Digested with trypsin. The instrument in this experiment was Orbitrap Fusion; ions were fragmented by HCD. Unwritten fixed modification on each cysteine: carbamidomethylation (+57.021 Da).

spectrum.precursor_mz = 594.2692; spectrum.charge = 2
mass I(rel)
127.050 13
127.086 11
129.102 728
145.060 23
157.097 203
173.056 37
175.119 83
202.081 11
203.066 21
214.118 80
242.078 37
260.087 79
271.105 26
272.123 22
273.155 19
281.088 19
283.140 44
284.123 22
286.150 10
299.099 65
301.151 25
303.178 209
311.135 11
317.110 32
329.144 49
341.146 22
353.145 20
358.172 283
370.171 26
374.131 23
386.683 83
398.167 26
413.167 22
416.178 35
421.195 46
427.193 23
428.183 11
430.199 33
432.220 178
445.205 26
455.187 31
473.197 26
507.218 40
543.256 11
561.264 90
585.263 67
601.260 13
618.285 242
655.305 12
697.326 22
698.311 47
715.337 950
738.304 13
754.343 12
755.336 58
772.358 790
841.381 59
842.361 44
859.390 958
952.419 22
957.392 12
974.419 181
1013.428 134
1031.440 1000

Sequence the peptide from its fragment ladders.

For the precursor at m/z 594.2692 in charge state 2+, the neutral mass is 1186.524 Da.

y series, read from the C-terminus, beginning at water plus a proton (19.018):
y1 175.119: +156.101 = R
y2 303.178: +128.059 = Q
y3 432.220: +129.042 = E
y4 561.264: +129.044 = E
y5 618.285: +57.021 = G
y6 715.337: +97.052 = P
y7 772.358: +57.021 = G
y8 859.390: +87.032 = S
y9 974.419: +115.029 = D
y10 1031.440: +57.021 = G
Going from the last y ion to the whole peptide (MH+): 156.09 = a gap (could be R, or G + V, in either order)

b ions read from the N-terminal end; the starting point is a proton (1.007):
b(n) 157.097: +156.090 = a gap (could be R, or G + V, in either order)
b(n) 214.118: +57.021 = G
b(n) 329.144: +115.026 = D
b(n) 416.178: +87.034 = S
b(n) 473.197: +57.019 = G

Sequence with mass gaps: [gap 156.090]GDSGPGEEQR.

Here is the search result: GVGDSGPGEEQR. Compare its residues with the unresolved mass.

156.090 Da is GV, whose residues add up to 156.090.
Calculated mass 1186.521 Da; observed 1186.524 Da.

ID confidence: 99%
Fragment ions: 1031.440 = y10; 859.390 = y8; 715.337 = y6; 772.358 = y7; 129.102 = a2; 358.172 = y6 2+; 618.285 = y5; 303.178 = y2; 157.097 = b2; 974.419 = y9; 432.220 = y3; 561.264 = y4; 386.683 = y7 2+; 175.119 = y1; 214.118 = b3; 260.087 = internal-GDS; 585.263 = prec-H2O 2+; 841.381 = y8-H2O; 755.336 = y7-NH3; 329.144 = b4; 698.311 = y6-NH3; 421.195 = y8-H2O 2+; 842.361 = y8-NH3; 507.218 = y10-H2O 2+; 173.056 = internal-GD; 242.078 = internal-GDS-H2O; 416.178 = b5; 430.199 = y8 2+; 317.110 = internal-GDSG; 455.187 = b6-H2O; 473.197 = b6; 445.205 = a6; 398.167 = b5-H2O; 301.151 = a4; 145.060 = internal-SG; 341.146 = internal-GPGE; 272.123 = internal-VGD; 413.167 = internal-PGEE; 284.123 = internal-PGE; 697.326 = y6-H2O; 203.066 = internal-DS; 127.050 = internal-SG-H2O; 601.260 = y5-NH3; 738.304 = b9-H2O; 754.343 = y7-H2O; 957.392 = y9-NH3; 543.256 = y4-H2O; 311.135 = b4-H2O; 286.150 = y2-NH3